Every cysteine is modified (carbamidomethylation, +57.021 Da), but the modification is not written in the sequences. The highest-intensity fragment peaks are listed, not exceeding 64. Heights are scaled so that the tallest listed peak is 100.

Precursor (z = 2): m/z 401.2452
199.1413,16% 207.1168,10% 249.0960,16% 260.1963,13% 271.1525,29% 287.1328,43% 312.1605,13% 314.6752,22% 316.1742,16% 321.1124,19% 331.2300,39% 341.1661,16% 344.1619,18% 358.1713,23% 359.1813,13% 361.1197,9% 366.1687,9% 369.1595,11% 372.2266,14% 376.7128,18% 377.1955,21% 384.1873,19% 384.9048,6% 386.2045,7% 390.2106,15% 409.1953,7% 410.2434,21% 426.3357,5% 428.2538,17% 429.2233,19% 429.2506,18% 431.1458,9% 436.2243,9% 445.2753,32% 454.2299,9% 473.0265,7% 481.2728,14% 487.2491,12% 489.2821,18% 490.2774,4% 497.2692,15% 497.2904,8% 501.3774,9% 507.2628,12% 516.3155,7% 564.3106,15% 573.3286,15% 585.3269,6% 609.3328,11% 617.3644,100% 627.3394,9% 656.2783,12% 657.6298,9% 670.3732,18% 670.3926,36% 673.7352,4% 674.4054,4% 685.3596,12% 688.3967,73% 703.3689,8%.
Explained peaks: 617.3644 = y6, 688.3967 = y7, 287.1328 = internal TAN, 331.2300 = y3, 670.3926 = y7-18, 445.2753 = y4, 358.1713 = internal ATAN, 428.2538 = y4-17, 260.1963 = y2, 454.2299 = b5-17, 516.3155 = y5
Candidate: LATANAIK
Confidence: confident, 99%
Modifications: none
Chemical formula: C35H64N10O11
Calculated mass: 800.4756 Da
Mass error: +0.3 ppm
Intensity explained: 39%
Protein match: Fructose-1,6-bisphosphatase class 1 (fbp, Q578Z3)
Residues: 39-46
Order taken from the database: I7-K8

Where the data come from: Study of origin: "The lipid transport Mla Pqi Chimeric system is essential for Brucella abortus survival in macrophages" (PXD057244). The sample was prepared from Brucella abortus. Conditions of this sample: material: cell lysate; extract: Strep-tag affinity pull-down of MpcA (MagStrep XT beads). Digest: trypsin. The instrument in this experiment was timsTOF Pro.